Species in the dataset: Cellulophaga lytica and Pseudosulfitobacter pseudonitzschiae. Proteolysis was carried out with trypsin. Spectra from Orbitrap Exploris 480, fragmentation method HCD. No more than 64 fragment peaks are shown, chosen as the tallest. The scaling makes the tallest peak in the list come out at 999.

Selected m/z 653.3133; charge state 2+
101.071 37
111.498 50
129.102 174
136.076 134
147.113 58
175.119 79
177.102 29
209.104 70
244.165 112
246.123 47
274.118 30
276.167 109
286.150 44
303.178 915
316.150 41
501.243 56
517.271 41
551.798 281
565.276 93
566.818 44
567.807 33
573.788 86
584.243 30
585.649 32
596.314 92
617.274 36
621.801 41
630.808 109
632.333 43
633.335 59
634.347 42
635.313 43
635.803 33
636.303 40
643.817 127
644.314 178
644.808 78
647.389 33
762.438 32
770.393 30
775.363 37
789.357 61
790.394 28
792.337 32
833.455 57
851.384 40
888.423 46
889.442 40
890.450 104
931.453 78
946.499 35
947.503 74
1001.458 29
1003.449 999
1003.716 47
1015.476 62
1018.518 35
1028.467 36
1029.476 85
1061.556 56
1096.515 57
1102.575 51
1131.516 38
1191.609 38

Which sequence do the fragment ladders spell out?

Precursor m/z = 653.3133, charge = 2+, neutral mass = 1304.612 Da.

y-ion ladder, read starting at the C-terminus, from H2O plus a proton (19.018):
y1 175.119: +156.101 = R
y2 303.178: +128.059 = Q
y4 517.271: +214.093 = a gap that could be D + V
y6 775.363: +258.092 = a gap consistent with E + E
y7 931.453: +156.090 = R
Last y -> MH+ (whole peptide): 374.17 = an unread stretch

b fragments, read from the N-terminus, starting with one proton (1.007):
b2 274.118: +273.111 = a gap that could be S + W
b? 789.357: +515.239 = an unread stretch
b? 888.423: +99.066 = V
b? 1003.449: +115.026 = D
b? 1131.516: +128.067 = Q
Mass difference, last b ion to MH+ minus H2O: 156.09 = R

The complement of y 931.453 lies 101.06 from b 274.118: T

Together the steps give [273.111]TR[258.092]VDQR, with each open stretch written as its mass.

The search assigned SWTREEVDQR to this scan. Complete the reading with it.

Gap 273.111 -> SW (273.111)
Gap 258.092 -> EE (258.085)
The peptide's calculated mass is 1304.611 Da.

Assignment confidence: confident
Annotated peaks:
- Q immonium, 101.071
- y1, 175.119
- a2, 246.123
- b2, 274.118
- y2-NH3, 286.150
- y2, 303.178
- y4, 517.271
- parent-H2O++, 644.314
- parent-NH3++, 644.808
- y6, 775.363
- b6, 789.357
- b7, 888.423
- y7, 931.453
- b8, 1003.449
- y8-NH3, 1015.476
- b9, 1131.516